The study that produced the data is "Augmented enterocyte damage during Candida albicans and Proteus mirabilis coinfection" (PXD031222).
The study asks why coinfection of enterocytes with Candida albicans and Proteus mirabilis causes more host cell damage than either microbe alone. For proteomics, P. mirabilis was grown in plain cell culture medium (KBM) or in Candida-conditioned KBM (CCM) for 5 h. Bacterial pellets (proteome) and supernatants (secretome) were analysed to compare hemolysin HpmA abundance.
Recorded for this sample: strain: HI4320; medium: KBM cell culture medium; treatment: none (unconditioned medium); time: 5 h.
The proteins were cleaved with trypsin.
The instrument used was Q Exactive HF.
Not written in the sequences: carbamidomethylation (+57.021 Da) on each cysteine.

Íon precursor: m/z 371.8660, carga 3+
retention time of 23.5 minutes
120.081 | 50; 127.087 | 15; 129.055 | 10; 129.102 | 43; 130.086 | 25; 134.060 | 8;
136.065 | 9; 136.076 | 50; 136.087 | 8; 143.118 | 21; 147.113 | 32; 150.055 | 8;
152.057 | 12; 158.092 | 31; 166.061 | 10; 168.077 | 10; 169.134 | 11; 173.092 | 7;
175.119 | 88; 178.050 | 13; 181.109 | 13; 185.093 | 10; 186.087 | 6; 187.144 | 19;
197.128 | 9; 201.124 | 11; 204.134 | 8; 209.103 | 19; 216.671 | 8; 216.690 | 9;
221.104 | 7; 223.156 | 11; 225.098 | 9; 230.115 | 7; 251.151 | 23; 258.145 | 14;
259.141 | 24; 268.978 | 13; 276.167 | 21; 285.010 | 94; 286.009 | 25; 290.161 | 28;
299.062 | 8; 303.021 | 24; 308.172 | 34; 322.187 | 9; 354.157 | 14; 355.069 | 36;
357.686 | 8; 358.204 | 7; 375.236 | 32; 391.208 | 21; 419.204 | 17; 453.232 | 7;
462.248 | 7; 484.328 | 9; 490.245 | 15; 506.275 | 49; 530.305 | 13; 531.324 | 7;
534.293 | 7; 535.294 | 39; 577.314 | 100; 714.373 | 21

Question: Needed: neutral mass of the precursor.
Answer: It is 1112.576 Da, since (m/z − 1.00728) × 3 gives that value.

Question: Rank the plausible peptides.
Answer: TQGLHAMVTR - firm

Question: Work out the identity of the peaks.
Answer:
- y5, 577.31
- y1, 175.12
- y4, 506.28
- internal GLH, 308.17
- y3, 375.24
- y1-NH3, 158.09
- a3, 259.14
- y6, 714.37
- y2, 276.17
- internal LHA, 322.19
- y6++, 357.69
- y3-NH3, 358.20
- b2, 230.12
- internal LHAM, 453.23